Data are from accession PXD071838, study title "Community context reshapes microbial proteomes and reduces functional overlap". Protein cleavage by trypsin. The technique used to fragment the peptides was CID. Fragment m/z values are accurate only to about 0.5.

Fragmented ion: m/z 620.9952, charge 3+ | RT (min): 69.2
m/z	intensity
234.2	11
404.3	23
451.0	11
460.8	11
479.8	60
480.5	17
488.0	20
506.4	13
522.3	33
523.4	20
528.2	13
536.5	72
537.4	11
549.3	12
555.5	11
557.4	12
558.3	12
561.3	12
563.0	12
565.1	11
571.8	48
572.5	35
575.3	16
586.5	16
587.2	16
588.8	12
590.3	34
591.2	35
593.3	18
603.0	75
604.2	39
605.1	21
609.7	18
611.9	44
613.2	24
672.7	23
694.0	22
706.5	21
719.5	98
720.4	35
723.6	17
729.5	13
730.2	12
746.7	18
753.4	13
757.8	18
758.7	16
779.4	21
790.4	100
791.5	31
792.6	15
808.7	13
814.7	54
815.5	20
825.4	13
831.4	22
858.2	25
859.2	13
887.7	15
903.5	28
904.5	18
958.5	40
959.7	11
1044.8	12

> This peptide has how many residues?
The peptide is 18 residues long.

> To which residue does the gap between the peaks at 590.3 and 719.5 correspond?
The match is glutamate (E): gap 129.2, residue mass 129.0.

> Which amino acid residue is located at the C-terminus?
The residue is lysine (K).

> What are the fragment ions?
m/z 234.2: y(2)
m/z 404.3: y(4)
m/z 590.3: y(6)
m/z 719.5: y(7)
m/z 790.4: y(8)
m/z 903.5: y(9)
m/z 488.0: y(10)^2+
m/z 808.7: y(16)^2+
m/z 958.5: b(9)
m/z 479.8: b(9)^2+
m/z 536.5: b(10)^2+
m/z 571.8: b(11)^2+
m/z 729.5: b(14)^2+
m/z 757.8: b(15)^2+
m/z 814.7: b(16)^2+
m/z 858.2: b(17)^2+
m/z 694.0: y(14)^2+ or b(13)^2+
m/z 720.4: y(7) M+1
m/z 791.5: y(8) M+1
m/z 904.5: y(9) M+1
m/z 959.7: b(9) M+1

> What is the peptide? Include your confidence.
- MNKTELVAAIAEDAGLSK [confident, 99%]

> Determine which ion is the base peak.
The annotation at m/z 790.4 is y(8), which stands for the last 8 residues (AEDAGLSK), charge 1+.

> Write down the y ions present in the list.
y2, y4, y6, y7, y8, y9, y10 and y16.

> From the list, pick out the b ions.
b9, b10, b11, b14, b15, b16 and b17.

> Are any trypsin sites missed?
Yes, 1: after K3.